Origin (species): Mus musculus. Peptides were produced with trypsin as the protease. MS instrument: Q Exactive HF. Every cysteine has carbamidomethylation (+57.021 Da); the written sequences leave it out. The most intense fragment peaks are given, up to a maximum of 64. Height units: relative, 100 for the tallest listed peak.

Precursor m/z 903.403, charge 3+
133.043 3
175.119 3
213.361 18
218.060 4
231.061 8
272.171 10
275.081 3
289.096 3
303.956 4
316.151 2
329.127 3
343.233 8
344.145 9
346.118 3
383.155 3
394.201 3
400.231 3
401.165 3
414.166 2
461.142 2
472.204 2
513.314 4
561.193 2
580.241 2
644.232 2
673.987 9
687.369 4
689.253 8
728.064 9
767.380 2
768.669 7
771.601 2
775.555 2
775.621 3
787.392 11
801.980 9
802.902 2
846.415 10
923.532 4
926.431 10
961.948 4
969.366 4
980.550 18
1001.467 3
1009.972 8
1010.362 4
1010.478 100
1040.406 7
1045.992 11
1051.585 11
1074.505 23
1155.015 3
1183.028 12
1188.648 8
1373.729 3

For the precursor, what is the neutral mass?
The neutral mass is 2707.187 Da, from (m/z − 1.00728) × 3.

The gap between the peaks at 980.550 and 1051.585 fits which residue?
The match is alanine (A): gap 71.035, residue mass 71.037.

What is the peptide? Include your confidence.
1. DDIGCGAPACSACGGAHAGPALELQPR (0.99)

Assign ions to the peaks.
175.119: y1
272.171: y2
400.231: y3
513.314: y4
923.532: y8
980.550: y9
1051.585: y10
1188.648: y11
1373.729: y14
687.369: y14(2+)
767.380: y15(2+)
802.902: y16(2+)
846.415: y17(2+)
926.431: y18(2+)
961.948: y19(2+)
1010.478: y20(2+)
1045.992: y21(2+)
1074.505: y22(2+)
1183.028: y24(2+)
231.061: b2
344.145: b3
401.165: b4
561.193: b5
689.253: b7
1001.467: y20-H2O(2+)
383.155: b4-H2O
316.151: a3
218.060: int. GC
275.081: int. GCG
289.096: int. CGA
329.127: int. PAC
346.118: int. GCGA
133.043: immonium C(cam)

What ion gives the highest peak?
The m/z 1010.478 peak is y20(2+), meaning the last 20 residues (PACSACGGAHAGPALELQPR), charge 2+.

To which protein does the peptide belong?
Exosome complex exonuclease RRP44 (Dis3, Q9CSH3), residues 27 to 53.